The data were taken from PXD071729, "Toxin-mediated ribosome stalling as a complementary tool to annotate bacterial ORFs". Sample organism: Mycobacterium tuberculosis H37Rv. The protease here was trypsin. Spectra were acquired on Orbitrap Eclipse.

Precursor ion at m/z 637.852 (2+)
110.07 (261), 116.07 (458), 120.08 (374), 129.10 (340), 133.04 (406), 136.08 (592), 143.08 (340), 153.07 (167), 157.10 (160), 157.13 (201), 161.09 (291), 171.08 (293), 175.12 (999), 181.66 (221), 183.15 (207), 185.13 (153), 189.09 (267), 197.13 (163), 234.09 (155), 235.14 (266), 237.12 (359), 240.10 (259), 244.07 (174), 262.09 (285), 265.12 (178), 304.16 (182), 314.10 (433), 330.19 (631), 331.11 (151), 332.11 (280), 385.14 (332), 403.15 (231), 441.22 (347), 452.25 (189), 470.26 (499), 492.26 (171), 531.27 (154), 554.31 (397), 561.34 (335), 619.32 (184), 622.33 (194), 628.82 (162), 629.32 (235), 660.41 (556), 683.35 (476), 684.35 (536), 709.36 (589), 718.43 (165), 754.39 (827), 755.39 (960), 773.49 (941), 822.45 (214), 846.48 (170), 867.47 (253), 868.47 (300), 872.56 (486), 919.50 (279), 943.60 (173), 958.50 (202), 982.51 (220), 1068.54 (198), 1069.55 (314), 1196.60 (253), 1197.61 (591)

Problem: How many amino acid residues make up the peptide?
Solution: Peptide length = 12 residues.

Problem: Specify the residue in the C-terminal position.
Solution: Arginine, written R.

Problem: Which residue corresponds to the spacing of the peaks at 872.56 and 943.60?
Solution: Gap: 71.04 | Match: alanine (A) | Residue mass: 71.04

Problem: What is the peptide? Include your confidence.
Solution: DDTAVLVTLTAR, firm, 99%

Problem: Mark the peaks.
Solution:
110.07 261 n/a
116.07 458 n/a
120.08 374 n/a
129.10 340 n/a
133.04 406 n/a
136.08 592 n/a
143.08 340 n/a
153.07 167 n/a
157.10 160 n/a
157.13 201 n/a
161.09 291 n/a
171.08 293 n/a
175.12 999 y1
181.66 221 n/a
183.15 207 n/a
185.13 153 n/a
189.09 267 n/a
197.13 163 n/a
234.09 155 n/a
235.14 266 n/a
237.12 359 n/a
240.10 259 n/a
244.07 174 n/a
262.09 285 n/a
265.12 178 n/a
304.16 182 n/a
314.10 433 b3-H2O
330.19 631 n/a
331.11 151 n/a
332.11 280 b3
385.14 332 b4-H2O
403.15 231 b4
441.22 347 n/a
452.25 189 n/a
470.26 499 n/a
492.26 171 n/a
531.27 154 n/a
554.31 397 n/a
561.34 335 y5
619.32 184 n/a
622.33 194 n/a
628.82 162 n/a
629.32 235 n/a
660.41 556 y6
683.35 476 n/a
684.35 536 n/a
709.36 589 n/a
718.43 165 n/a
754.39 827 n/a
755.39 960 n/a
773.49 941 y7
822.45 214 n/a
846.48 170 n/a
867.47 253 n/a
868.47 300 n/a
872.56 486 y8
919.50 279 n/a
943.60 173 y9
958.50 202 n/a
982.51 220 n/a
1068.54 198 n/a
1069.55 314 n/a
1196.60 253 n/a
1197.61 591 n/a
Probably mixed in: STC(+57.02)TYVGASNLAELHER/3 at m/z 636.64, with b2 189.09, y2 304.16, y3 441.22, y4 554.31, y5 683.35, y6 754.39, y7 867.47